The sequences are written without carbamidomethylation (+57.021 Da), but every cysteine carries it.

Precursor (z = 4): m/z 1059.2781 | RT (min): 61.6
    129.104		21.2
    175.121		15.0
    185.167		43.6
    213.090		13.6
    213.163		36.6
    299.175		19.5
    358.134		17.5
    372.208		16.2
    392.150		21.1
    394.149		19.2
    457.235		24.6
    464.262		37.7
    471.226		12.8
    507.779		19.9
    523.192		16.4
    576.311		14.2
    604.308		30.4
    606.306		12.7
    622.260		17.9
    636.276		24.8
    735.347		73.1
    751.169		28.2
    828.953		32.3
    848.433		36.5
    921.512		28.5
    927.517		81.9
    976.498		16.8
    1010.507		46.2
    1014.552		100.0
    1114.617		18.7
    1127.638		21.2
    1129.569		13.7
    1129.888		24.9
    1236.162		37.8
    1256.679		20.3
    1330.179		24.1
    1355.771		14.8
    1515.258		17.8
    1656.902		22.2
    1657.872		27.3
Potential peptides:
#1 VIEDFMIQGGDPDGTGMGGESIWGKPFGVEISPELYHIR 0.90
PTMs: none; Theoretical neutral mass: 4233.0187 Da; Mass error: +15.2 ppm; Explained intensity: 81%; Cleavages seen: 17 of 38; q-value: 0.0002; Taxon: Carnobacterium maltaromaticum; Precursor neutral mass: 4233.083 Da; Stretches of unproven order: V1-I2, E3-D4, G9-D11, P12-T15, G16-M17, G18-E20, S21-W23, G24-K25, P26-V29, P33-I38
Assigned peaks:
  175.121 y1
  185.167 a2
  213.090 int. DP
  213.163 b2
  299.175 int. IQG
  372.208 int. WGK
  392.150 int. EDF
  394.149 int. DFM
  457.235 b4
  464.262 y7²⁺
  507.779 y8²⁺
  523.192 int. EDFM
  576.311 a5
  604.308 b5
  735.347 b6
  828.953 y14²⁺
  848.433 b7
  921.512 y16²⁺
  927.517 y7
  976.498 b8
  1010.507 y28³⁺
  1014.552 y8
  1114.617 y19²⁺
  1127.638 y9
  1236.162 y22²⁺
  1256.679 y10
  1330.179 y24²⁺
  1515.258 y28²⁺
  1656.902 y14

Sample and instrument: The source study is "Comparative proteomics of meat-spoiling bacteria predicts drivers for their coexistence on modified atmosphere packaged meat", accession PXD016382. Recorded for this sample: material: bacterial cells; medium: meat simulation medium; time: exponential growth phase. Proteolytic enzyme: trypsin. Recorded with HCD fragmentation (instrument: Q Exactive HF-X).